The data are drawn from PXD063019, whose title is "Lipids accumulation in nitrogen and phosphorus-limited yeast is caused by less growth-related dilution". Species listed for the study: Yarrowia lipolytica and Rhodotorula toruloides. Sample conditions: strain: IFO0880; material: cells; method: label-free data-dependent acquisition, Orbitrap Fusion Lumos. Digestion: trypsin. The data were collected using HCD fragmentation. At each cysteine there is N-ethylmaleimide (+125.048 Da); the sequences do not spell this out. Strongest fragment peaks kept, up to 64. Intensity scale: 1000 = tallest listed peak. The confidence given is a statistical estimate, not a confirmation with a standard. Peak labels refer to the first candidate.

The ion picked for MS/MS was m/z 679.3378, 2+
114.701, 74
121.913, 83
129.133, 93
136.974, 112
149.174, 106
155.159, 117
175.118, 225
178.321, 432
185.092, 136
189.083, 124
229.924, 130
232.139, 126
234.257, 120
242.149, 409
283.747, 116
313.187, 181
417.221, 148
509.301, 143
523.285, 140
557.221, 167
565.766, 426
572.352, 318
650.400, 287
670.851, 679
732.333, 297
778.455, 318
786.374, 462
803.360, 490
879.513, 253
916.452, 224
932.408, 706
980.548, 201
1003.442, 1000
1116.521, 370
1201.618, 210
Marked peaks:
1003.442	y_9
932.408	y_8
803.360	y_7
242.149	b_3
1116.521	y_10
732.333	y_6
175.118	y_1
417.221	y_3
Hits:
1) GAILAEADEANQR	99%
Calculated mass: 1356.6634 Da
Precursor mass error: -1.7 ppm
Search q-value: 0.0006
Precursor neutral mass: 1356.661 Da